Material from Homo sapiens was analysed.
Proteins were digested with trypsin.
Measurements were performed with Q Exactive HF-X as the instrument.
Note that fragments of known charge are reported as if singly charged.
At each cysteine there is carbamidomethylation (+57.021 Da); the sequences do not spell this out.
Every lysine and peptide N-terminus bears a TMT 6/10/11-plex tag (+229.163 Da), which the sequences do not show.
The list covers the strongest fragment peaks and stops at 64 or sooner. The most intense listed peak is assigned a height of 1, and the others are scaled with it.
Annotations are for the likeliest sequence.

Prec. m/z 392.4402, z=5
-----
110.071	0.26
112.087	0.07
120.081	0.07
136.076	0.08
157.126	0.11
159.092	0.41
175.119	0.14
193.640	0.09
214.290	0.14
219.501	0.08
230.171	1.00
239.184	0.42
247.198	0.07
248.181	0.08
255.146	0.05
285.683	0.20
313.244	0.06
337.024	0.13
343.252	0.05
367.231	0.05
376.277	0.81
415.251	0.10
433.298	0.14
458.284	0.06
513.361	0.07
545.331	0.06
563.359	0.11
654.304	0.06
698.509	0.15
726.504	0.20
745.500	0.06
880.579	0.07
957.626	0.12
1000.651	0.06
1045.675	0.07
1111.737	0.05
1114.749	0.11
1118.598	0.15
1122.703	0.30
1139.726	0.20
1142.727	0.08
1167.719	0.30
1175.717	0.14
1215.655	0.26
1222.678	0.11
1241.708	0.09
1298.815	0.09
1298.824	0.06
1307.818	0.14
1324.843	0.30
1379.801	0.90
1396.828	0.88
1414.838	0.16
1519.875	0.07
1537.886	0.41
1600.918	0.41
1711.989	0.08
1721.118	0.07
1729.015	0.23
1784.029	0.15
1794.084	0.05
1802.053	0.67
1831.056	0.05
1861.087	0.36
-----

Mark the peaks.
376.277 y1 +K, 1118.598 y7, 1215.655 y8 +P, 193.640 b1 2+ +R, 1396.828 b8, 545.331 y2-NH3, 726.504 b2-NH3, 880.579 b4-NH3, 1167.719 b6-NH3, 1379.801 b8-NH3, 654.304 int. PGMRPD, 112.087 imm. R-NH3, 159.092 imm. W, 230.171 cleaved tag

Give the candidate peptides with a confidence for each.
RKPGMRPDWK [confident]

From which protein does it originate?
U3 small nucleolar RNA-associated protein 18 homolog (UTP18, Q9Y5J1), residues 21 to 30.

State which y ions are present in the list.
y1, y7 and y8.

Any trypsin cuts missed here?
Yes: after R1 (1 in all).

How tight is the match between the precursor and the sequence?
Theoretical m/z = 392.4403, thus error = -0.3 ppm.